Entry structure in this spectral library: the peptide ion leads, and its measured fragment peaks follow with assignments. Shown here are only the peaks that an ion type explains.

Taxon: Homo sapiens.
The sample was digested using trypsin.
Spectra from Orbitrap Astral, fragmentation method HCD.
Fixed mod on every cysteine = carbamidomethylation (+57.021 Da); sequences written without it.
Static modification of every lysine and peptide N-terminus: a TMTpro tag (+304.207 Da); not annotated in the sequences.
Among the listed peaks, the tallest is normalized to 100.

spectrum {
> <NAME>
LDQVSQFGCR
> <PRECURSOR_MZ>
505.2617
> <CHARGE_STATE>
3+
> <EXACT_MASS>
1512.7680
120.080 ... 18 = F immonium,
175.118 ... 37 = y1,
216.097 ... 13 = internal SQ,
305.213 ... 12 = cleaved tag,
375.142 ... 24 = y3-NH3,
392.169 ... 40 = y3,
418.300 ... 55 = b1,
533.325 ... 100 = b2,
539.239 ... 62 = y4,
633.386 ... 22 = a3,
650.269 ... 25 = y5-NH3,
661.382 ... 94 = b3,
667.292 ... 11 = y5,
754.328 ... 90 = y6,
853.391 ... 16 = y7
}
Confidence: near certain, 99%